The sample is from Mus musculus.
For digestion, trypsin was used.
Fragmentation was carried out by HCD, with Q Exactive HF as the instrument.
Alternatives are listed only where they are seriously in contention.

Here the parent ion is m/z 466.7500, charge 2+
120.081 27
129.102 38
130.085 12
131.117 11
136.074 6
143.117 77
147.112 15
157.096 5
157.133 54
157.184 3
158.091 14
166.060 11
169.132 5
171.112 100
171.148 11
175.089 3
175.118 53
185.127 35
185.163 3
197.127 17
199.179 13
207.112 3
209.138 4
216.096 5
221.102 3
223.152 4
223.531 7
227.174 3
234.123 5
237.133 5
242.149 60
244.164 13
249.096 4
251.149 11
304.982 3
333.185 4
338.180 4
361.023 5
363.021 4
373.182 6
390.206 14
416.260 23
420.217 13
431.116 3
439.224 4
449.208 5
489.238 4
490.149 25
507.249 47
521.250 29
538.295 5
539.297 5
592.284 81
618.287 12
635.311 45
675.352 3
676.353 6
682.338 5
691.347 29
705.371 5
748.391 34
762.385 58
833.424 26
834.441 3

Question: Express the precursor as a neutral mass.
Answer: The value is 931.485 Da, the product of (m/z − 1.00728) and 2.

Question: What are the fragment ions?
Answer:
a2: 143.117
y1-NH3: 158.091
b2: 171.112
y1: 175.118
int SQ: 216.096
b3: 242.149
y3-NH3: 373.182
y3: 390.206
y4: 521.250
y5: 592.284
y6: 691.347
y7: 762.385
y8: 833.424

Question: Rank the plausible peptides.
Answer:
1. VAAVAMSQR | 99%
Likely interfering peptide: ALLQSSASR/2 at m/z 466.76, with b2 185.127, y3 333.185, y4 420.217, y5 507.249, y6 635.311, y7 748.391